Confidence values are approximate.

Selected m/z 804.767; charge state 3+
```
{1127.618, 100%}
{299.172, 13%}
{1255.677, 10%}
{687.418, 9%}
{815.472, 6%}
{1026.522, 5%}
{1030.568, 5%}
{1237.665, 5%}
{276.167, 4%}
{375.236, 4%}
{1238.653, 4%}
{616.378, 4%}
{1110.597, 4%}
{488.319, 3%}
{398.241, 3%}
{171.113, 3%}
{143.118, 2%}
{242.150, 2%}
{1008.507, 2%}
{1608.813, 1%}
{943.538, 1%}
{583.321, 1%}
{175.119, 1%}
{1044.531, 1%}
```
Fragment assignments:
- y1 +R, 175.12
- y2 +T, 276.17
- y3 +V, 375.24
- y4 +I, 488.32
- y5 +Q, 616.38
- y6 +A, 687.42
- y7 +Q, 815.47
- y8 +Q, 943.54
- y9 +S, 1030.57
- y10 +P, 1127.62
- y11 +Q, 1255.68
- b2 +GL, 171.11
- b3 +Q, 299.17
- b4 +V, 398.24
- b6 +GQ, 583.32
- b11, 1044.53
- y10-NH3, 1110.60
- y11-H2O, 1237.67
- y11-NH3, 1238.65
- b11-H2O, 1026.52
- a2, 143.12
- LQ internal, 242.15
Candidate sequences:
1. GLQVGQTSTATIQPSQQAQIVTR (0.99)
Elemental formula: C101H174N32O36; Theoretical neutral mass: 2411.2769 Da; Matched intensity: 98%; Bonds covered: 16 of 22; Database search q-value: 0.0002; Protein match: TOX high mobility group box family member 4 (Tox4, Q8BU11); Location: 399-421; Species: Mus musculus; Measured neutral mass: 2411.279 Da

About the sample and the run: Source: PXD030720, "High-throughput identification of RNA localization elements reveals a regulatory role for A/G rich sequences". Organism: Mus musculus. Sample details: material: RNA pull-down eluate from differentiated neuronal cell lysate; extract: desthiobiotinylated RNA affinity purification. The digest was prepared with trypsin. MS used: Q Exactive HF. Multiply charged fragments may be listed at their singly charged m/z, since the data were charge-deconvoluted.